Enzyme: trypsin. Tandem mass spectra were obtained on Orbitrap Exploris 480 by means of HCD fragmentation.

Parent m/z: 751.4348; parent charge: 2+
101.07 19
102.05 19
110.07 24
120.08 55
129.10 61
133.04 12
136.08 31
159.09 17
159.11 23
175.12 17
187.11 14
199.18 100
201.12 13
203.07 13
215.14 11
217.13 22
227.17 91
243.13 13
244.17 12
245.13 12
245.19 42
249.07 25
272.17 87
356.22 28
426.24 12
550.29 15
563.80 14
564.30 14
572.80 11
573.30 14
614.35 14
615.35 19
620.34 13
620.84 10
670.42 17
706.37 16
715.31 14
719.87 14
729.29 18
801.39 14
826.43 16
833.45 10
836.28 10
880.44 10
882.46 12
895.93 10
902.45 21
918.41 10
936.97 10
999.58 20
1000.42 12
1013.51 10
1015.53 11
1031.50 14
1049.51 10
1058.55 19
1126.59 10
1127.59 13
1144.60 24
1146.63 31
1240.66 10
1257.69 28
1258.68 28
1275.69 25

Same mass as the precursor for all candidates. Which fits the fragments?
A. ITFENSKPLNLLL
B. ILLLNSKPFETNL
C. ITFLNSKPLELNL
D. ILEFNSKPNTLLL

Candidate D.

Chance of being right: 0.99
Peak labels: 199.18 is a2; 227.17 is b2; 120.08 is imm F; 245.19 is y2; 356.22 is b3; 1258.68 is b11 isotope; 1257.69 is b11; 1275.69 is y11; 1144.60 is b10; 999.58 is y9; 102.05 is imm E; 670.42 is y6; 564.30 is b10-17(2+); 563.80 is b10-18(2+); 573.30 is b10(2+) isotope; 620.34 is b11-18(2+); 1127.59 is b10-18 isotope; 243.13 is LE internal; 426.24 is PNTL internal; 572.80 is b10(2+); 215.14 is TL internal; 620.84 is b11-17(2+); 1126.59 is b10-18; 1240.66 is b11-17